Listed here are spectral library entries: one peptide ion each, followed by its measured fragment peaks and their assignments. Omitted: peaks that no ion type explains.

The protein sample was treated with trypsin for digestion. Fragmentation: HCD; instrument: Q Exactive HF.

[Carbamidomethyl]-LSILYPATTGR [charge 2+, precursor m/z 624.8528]
pico m/z 136.0757, int. 19 (Imm-Y)
pico m/z 141.0664, int. 3 (internal TG-H2O)
pico m/z 141.1022, int. 9 (internal PA-CO)
pico m/z 143.1180, int. 100 (a1)
pico m/z 158.0926, int. 5 (y1-NH3)
pico m/z 159.0767, int. 4 (internal TG)
pico m/z 169.0970, int. 3 (internal PA)
pico m/z 171.1133, int. 4 (b1)
pico m/z 173.1282, int. 3 (internal SI-CO)
pico m/z 175.1191, int. 21 (y1)
pico m/z 183.1132, int. 3 (internal SI-H2O)
pico m/z 199.1807, int. 5 (internal IL-CO)
pico m/z 201.1234, int. 3 (internal SI)
pico m/z 227.1752, int. 4 (internal IL)
pico m/z 230.1502, int. 10 (a2)
pico m/z 240.1342, int. 67 (b2-H2O)
pico m/z 258.1446, int. 22 (b2)
pico m/z 270.1450, int. 3 (internal PAT)
pico m/z 301.6673, int. 4 (y6(2+))
pico m/z 353.2180, int. 50 (b3-H2O)
pico m/z 371.2323, int. 13 (b3)
pico m/z 484.3114, int. 6 (b4)
pico m/z 505.2758, int. 5 (y5)
pico m/z 585.2998, int. 10 (y6-NH3)
pico m/z 602.3260, int. 71 (y6)
pico m/z 748.3644, int. 4 (y7-NH3)
pico m/z 765.3893, int. 45 (y7)
pico m/z 878.4734, int. 48 (y8)
pico m/z 991.5573, int. 33 (y9)
pico m/z 1078.5912, int. 25 (y10)
Estimated confidence: probable